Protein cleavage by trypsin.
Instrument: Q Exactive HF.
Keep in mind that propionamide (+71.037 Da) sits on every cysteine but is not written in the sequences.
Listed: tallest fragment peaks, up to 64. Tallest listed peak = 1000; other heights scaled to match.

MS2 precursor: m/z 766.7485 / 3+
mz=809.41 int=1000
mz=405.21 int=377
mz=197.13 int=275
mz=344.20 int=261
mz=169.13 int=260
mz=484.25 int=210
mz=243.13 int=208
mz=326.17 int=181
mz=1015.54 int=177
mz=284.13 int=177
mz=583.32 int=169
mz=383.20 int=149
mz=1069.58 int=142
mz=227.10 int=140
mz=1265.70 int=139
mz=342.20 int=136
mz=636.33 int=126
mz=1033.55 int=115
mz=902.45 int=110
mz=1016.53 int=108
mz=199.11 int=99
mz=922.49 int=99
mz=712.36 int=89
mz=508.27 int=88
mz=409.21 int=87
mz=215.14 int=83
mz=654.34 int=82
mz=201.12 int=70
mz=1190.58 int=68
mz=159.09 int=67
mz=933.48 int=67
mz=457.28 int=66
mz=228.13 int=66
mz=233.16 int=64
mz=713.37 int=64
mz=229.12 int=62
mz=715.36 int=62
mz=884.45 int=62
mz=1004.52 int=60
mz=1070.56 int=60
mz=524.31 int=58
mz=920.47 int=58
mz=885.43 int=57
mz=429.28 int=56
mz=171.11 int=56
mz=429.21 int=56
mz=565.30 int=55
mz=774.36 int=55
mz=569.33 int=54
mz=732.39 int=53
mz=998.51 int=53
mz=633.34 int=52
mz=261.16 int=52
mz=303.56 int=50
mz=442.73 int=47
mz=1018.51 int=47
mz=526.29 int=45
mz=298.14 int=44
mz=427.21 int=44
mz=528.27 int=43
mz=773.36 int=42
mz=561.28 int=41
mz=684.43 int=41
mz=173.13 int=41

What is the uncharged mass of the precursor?
That works out to 2297.224 Da: (m/z − 1.00728) × 3.

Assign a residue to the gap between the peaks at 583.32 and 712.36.
A residue mass of 129.04, that of glutamate (E), matches the observed gap of 129.04.

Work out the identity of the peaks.
169.13 (internal PV-CO); 173.13 (internal SI-CO); 197.13 (internal PV); 199.11 (internal PE-CO); 201.12 (internal SI); 215.14 (a2); 227.10 (internal PE); 228.13 (internal LN); 229.12 (internal EV); 233.16 (internal FL-CO); 243.13 (b2); 261.16 (internal FL); 284.13 (y3); 326.17 (internal PEV); 342.20 (b3); 344.20 (internal PVF); 383.20 (y4); 405.21 (y8²⁺); 427.21 (internal PEVT); 457.28 (internal IPVF); 484.25 (y5); 565.30 (y6-H2O); 569.33 (b5); 583.32 (y6); 633.34 (y12²⁺); 712.36 (y7); 715.36 (b6-NH3); 732.39 (b6); 809.41 (y8); 902.45 (b8-H2O); 920.47 (b8); 922.49 (y9); 1015.54 (b9-H2O); 1016.53 (b9-NH3); 1033.55 (b9); 1069.58 (y10); 1265.70 (y12)

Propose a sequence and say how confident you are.
LEVLNYTSIPVFLPEVTVGAH
Chance of being right: 0.99

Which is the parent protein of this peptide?
NADH dehydrogenase [ubiquinone] 1 alpha subcomplex subunit 10, mitochondrial (NDUFA10, P34942), residues 290 to 310.

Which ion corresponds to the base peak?
Peak at m/z 809.41, assigned y8: the last 8 residues (PEVTVGAH), charge 1+.

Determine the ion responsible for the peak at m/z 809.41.
m/z 809.41 is identified as y8, representing the last 8 residues (PEVTVGAH), charge 1+.